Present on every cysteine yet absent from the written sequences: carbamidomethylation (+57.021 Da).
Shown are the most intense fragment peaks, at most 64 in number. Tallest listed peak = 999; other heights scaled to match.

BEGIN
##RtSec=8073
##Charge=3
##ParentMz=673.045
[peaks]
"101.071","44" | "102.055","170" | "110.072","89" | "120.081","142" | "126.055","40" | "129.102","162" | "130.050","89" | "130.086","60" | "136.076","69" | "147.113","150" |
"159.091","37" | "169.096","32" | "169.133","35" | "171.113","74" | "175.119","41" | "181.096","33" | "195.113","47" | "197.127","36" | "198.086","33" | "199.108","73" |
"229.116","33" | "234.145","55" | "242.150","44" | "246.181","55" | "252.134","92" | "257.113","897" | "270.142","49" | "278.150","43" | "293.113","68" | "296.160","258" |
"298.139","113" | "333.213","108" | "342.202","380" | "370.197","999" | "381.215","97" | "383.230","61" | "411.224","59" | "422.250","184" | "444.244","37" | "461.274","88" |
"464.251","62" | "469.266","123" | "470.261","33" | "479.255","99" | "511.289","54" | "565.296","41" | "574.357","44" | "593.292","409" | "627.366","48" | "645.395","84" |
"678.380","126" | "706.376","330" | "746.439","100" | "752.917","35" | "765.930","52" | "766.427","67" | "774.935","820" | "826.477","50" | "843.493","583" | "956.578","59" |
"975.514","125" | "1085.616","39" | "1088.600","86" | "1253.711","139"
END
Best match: [Formyl]-VELVPPTPAEIPTAIQSVK
Certainty: 85%
Next best: none of these [15%]
Modified residues: formylation on the N-terminus; Formula: C92H153N21O29; Monoisotopic mass: 2016.1143 Da; Explained intensity: 80%; Backbone bonds with an ion: 14 of 18; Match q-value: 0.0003; Residues the ladder does not order: V1-E2, P5-T7, P8-A9
Labelled peaks: {"101.07": "imm(Q)", "102.06": "imm(E)", "129.10": "y1-H2O", "130.09": "y1-NH3", "147.11": "y1", "169.10": "internal PA", "169.13": "internal VP-CO", "171.11": "internal PT-CO", "181.10": "internal PT-H2O", "195.11": "internal PP", "197.13": "internal VP", "199.11": "internal PT", "229.12": "a2", "242.15": "internal IQ", "246.18": "y2", "252.13": "internal TPA-H2O", "257.11": "b2", "270.14": "internal TPA", "278.15": "internal PPT-H2O", "296.16": "internal PPT", "298.14": "internal PAE", "333.21": "y3", "342.20": "a3", "370.20": "b3", "383.23": "internal IPTA", "411.22": "internal PAEI", "422.25": "y8++", "444.24": "y4-NH3", "461.27": "y4", "464.25": "internal PPTPA", "469.27": "b4", "511.29": "internal PTAIQ", "574.36": "y5", "593.29": "internal PPTPAE", "645.40": "y6", "746.44": "y7", "765.93": "y15-H2O++", "766.43": "y15-NH3++", "774.94": "y15++", "843.49": "y8", "956.58": "y9", "1085.62": "y10", "1253.71": "y12"}

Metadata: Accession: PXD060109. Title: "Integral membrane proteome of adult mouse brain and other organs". The sample comes from Mus musculus. Conditions of this sample: genotype: wild type; material: heart; extract: integral membrane fraction (carbonate-extracted); time: adult. The sample was digested using trypsin.